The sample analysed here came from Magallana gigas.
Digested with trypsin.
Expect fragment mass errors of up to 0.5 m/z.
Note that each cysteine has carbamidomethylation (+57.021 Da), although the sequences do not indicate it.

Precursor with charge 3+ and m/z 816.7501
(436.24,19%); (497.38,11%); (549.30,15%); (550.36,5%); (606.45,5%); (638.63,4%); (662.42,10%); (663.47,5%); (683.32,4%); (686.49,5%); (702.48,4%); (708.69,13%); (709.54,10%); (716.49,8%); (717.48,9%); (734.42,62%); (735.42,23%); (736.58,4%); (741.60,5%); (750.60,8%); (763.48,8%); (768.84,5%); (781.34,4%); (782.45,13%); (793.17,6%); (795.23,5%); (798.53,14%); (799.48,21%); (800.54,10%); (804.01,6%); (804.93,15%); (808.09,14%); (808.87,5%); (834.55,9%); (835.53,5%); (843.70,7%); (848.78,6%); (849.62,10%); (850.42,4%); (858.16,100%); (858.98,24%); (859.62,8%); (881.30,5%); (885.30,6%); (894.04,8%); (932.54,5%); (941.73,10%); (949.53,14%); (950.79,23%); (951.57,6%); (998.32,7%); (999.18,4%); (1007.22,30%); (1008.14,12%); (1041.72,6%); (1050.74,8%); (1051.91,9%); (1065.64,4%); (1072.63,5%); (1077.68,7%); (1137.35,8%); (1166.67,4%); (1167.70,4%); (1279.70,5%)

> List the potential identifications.
1. KATAYAQPPLDSQQDATLISSSR [0.99]

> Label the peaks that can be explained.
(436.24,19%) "y(4)"; (497.38,11%) "?"; (549.30,15%) "y(5)"; (550.36,5%) "y(5) isotope"; (606.45,5%) "b(6)"; (638.63,4%) "?"; (662.42,10%) "y(6)"; (663.47,5%) "y(6) isotope"; (683.32,4%) "?"; (686.49,5%) "b(13)²⁺"; (702.48,4%) "?"; (708.69,13%) "?"; (709.54,10%) "?"; (716.49,8%) "b(7)-H2O"; (717.48,9%) "b(7)-NH3"; (734.42,62%) "b(7)"; (735.42,23%) "b(7) isotope"; (736.58,4%) "?"; (741.60,5%) "?"; (750.60,8%) "b(14)²⁺"; (763.48,8%) "y(7)"; (768.84,5%) "?"; (781.34,4%) "?"; (782.45,13%) "?"; (793.17,6%) "?"; (795.23,5%) "?"; (798.53,14%) "?"; (799.48,21%) "?"; (800.54,10%) "?"; (804.01,6%) "?"; (804.93,15%) "?"; (808.09,14%) "b(15)²⁺"; (808.87,5%) "?"; (834.55,9%) "y(8) or b(16)-H2O²⁺"; (835.53,5%) "?"; (843.70,7%) "?"; (848.78,6%) "?"; (849.62,10%) "?"; (850.42,4%) "?"; (858.16,100%) "y(16)²⁺"; (858.98,24%) "?"; (859.62,8%) "?"; (881.30,5%) "?"; (885.30,6%) "?"; (894.04,8%) "b(17)²⁺"; (932.54,5%) "y(9)-NH3"; (941.73,10%) "b(18)-H2O²⁺"; (949.53,14%) "y(9)"; (950.79,23%) "b(18)²⁺"; (951.57,6%) "?"; (998.32,7%) "?"; (999.18,4%) "?"; (1007.22,30%) "b(19)²⁺"; (1008.14,12%) "?"; (1041.72,6%) "?"; (1050.74,8%) "b(20)²⁺"; (1051.91,9%) "?"; (1065.64,4%) "?"; (1072.63,5%) "?"; (1077.68,7%) "y(10)"; (1137.35,8%) "?"; (1166.67,4%) "?"; (1167.70,4%) "?"; (1279.70,5%) "?"

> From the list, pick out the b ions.
b6, b7, b13, b14, b15, b17, b18, b19 and b20.

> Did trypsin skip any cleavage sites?
The number of missed sites is 1: after K1.